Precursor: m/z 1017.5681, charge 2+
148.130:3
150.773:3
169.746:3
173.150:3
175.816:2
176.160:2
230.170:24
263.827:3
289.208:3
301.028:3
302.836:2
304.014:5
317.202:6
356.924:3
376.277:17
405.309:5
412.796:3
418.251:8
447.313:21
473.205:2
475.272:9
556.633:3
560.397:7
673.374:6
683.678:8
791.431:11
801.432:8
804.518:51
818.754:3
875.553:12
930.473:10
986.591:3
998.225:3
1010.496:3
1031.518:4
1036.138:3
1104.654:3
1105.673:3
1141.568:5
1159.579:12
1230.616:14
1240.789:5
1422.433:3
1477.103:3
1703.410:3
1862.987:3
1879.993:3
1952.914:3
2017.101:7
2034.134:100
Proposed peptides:
  (+229.16)-STGPTQETQAPFIAK(+229.16) [0.99]
Mods: a TMT 6/10/11-plex tag on the N-terminus and a TMT 6/10/11-plex tag on K15
Molecular formula: C85[13C]8H150N20[15N]2O28
Precursor mass error: +0.9 ppm
Intensity explained: 75%
Bond coverage: 12 of 14
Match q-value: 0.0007
Species: Homo sapiens
Measured neutral mass: 2033.122 Da
Assignments:
prec	2034.13
y5	804.52
cleaved tag	230.17
y2	447.31
y1	376.28
b10	1230.62
b9	1159.58
y6	875.55
b7	930.47
b3	475.27
b2	418.25
b6	801.43
y3	560.40
b5	673.37
b1	317.20
b9-H2O	1141.57
b8	1031.52
y8	1104.65
a1	289.21
y7-NH3	986.59

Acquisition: The sample was prepared from Homo sapiens. Conditions of this sample: material: esophageal biopsy; multiplexed: Barrett's esophagus, paired adjacent normal and non-Barrett's control biopsies. Peptides were produced with trypsin as the protease. Spectrometer: Q Exactive HF-X. The peak lists were processed by MaxQuant, which moves fragments of known charge to their 1+ m/z.